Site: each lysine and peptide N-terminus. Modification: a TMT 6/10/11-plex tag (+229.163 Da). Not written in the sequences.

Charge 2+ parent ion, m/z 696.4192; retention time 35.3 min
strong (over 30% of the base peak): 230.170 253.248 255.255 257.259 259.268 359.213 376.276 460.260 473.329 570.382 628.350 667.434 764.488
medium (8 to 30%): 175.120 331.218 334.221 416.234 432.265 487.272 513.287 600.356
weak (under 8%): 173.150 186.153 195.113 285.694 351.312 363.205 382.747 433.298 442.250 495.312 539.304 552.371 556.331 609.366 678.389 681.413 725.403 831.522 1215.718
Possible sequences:
#1 ETPAPPPPK, very high
Mods: only the fixed ones
Calculated mass: 1390.8226 Da
Error: +0.9 ppm
Protein's organism: Pisum sativum
Measured neutral mass: 1390.824 Da
Ions assigned: PP internal 195.113, whole tag 230.170, a1 331.218, y4++ 334.221, b1 359.213, PAPP internal 363.205, y1 376.276, y5++ 382.747, a2 432.265, b2-H2O 442.250, b2 460.260, y2 473.329, b3-H2O 539.304, y3-H2O 552.371, y3 570.382, a4 600.356, b4 628.350, y4 667.434, b5 725.403, y5 764.488

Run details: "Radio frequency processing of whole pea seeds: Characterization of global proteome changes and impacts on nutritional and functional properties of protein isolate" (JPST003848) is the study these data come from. Sample: Lathyrus oleraceus subsp. oleraceus. Yellow pea seeds were treated with radio frequency processing and the protein isolate was analysed by TMT-labelled global proteomics. Runs are fractions of two TMT plexes; the mixed conditions are labelled within each run. Sample conditions: material: seed protein isolate. Digestion was done with trypsin. MS used: Q Exactive.